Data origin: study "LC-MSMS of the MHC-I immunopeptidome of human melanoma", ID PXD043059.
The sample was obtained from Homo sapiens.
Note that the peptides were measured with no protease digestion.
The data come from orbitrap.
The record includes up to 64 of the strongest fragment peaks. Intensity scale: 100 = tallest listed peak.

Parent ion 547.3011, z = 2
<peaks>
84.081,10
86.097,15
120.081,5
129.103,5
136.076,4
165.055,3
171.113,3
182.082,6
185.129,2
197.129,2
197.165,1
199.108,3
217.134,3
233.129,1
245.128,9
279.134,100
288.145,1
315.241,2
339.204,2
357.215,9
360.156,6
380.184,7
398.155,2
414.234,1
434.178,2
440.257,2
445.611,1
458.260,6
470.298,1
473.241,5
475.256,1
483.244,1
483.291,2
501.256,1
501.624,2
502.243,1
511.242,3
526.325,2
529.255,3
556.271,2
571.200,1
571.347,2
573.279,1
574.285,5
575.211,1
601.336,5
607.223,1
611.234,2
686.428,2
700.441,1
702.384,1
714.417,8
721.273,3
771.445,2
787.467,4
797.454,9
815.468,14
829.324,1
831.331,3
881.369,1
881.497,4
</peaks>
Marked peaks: 182.082 -> y1 +Y | 279.134 -> y2 +P | 380.184 -> y3 +T | 357.215 -> b3 +KLD | 601.336 -> b5 +PF | 714.417 -> b6 +L | 815.468 -> b7 +T | 475.256 -> y4-H2O | 339.204 -> b3-H2O | 797.454 -> b7-H2O | 686.428 -> a6 | 171.113 -> internal TP-CO | 199.108 -> internal TP | 217.134 -> internal PF-CO | 245.128 -> internal PF | 360.156 -> internal DPF | 473.241 -> internal LDPF | 84.081 -> K-NH3 immonium | 86.097 -> L/I immonium | 120.081 -> F immonium | 136.076 -> Y immonium
Putative IDs:
1. KLDPFLTPY, probability 0.99
Mods: none
Error: +1.9 ppm
Explained intensity: 74%
Protein match: LINE-1 retrotransposable element ORF2 protein (O00370)
Protein's organism: Homo sapiens
Neutral mass: 1092.588 Da
Order taken from the database: K1-D3, P4-F5